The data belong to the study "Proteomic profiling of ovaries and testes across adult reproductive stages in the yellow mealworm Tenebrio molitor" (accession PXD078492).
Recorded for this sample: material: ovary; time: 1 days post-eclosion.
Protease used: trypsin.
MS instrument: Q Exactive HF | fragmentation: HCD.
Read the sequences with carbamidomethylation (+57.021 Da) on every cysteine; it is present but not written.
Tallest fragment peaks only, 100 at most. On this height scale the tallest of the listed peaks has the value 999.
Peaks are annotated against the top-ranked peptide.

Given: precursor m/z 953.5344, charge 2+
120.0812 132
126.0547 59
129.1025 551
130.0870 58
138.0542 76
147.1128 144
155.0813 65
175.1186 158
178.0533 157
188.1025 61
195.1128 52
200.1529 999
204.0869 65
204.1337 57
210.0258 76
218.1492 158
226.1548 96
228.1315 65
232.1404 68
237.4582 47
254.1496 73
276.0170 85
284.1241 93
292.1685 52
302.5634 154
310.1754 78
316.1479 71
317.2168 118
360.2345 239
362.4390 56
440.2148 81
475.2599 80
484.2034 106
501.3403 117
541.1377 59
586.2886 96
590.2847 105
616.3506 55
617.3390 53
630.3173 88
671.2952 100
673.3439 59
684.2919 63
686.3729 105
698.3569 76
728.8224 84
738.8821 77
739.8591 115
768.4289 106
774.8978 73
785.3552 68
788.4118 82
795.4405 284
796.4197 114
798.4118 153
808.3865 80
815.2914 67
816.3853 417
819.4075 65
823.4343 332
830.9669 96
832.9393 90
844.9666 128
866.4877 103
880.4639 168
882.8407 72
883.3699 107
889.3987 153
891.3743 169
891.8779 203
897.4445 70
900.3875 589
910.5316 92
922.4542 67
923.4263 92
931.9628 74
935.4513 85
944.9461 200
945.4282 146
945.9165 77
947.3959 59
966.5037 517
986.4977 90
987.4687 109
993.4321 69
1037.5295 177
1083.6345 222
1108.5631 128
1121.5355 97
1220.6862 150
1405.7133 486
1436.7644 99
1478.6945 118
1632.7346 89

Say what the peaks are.
147.1128 y1
218.1492 y2
317.2168 y3
501.3403 y5
1083.6345 y10
1220.6862 y11
1436.7644 y13
768.4289 y14(2+)
832.9393 y15(2+)
686.3729 b6
823.4343 b7
1405.7133 b12
738.8821 b13(2+)
795.4405 b14(2+)
844.9666 b15(2+)
129.1025 y1-H2O
130.0870 y1-NH3
316.1479 internal EVS

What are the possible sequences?
LKEVSEHPEKIDALVAK
Reliability: secure
Also possible: none close